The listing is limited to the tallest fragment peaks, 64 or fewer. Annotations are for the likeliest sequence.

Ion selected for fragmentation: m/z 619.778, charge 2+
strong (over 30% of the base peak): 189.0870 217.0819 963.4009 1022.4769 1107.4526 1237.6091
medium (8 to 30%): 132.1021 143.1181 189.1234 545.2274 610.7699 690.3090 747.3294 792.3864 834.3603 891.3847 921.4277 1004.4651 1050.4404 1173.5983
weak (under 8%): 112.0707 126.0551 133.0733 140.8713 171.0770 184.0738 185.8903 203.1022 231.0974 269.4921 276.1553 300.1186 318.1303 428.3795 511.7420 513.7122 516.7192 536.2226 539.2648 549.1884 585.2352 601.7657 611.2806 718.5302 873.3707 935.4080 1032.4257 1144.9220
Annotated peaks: 132.1021 y1 | 189.0870 a2 | 189.1234 y2 | 203.1022 internal-ET-CO | 217.0819 b2 | 231.0974 internal-ET | 276.1553 y3 | 300.1186 b3-H2O | 318.1303 b3 | 511.7420 y10++ | 516.7192 b10-H2O++ | 545.2274 b11-H2O++ | 610.7699 prec-H2O++ | 690.3090 b6 | 747.3294 b7 | 792.3864 y8 | 834.3603 b8 | 921.4277 y9 | 935.4080 a9 | 963.4009 b9 | 1004.4651 y10-H2O | 1022.4769 y10 | 1032.4257 b10-H2O | 1050.4404 b10 | 1107.4526 b11
Possible identities:
1. SETESRGSESGI: high, 99%
Mods: none; Matched intensity: 73%; Backbone bonds with an ion: 9 of 11; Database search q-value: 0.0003; Species: Homo sapiens; Residues the ladder does not order: S1-E2, S5-R6

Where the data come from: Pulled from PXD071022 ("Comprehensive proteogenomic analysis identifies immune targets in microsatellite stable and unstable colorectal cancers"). Sampled organism(s): Homo sapiens. The sample: material: primary tumor tissue (large intestine); clinical group: colorectal adenocarcinoma; extract: HLA class I peptides (W6/32 immunoprecipitation). The peptides were not produced by a protease digestion step. MS used: Orbitrap Ascend.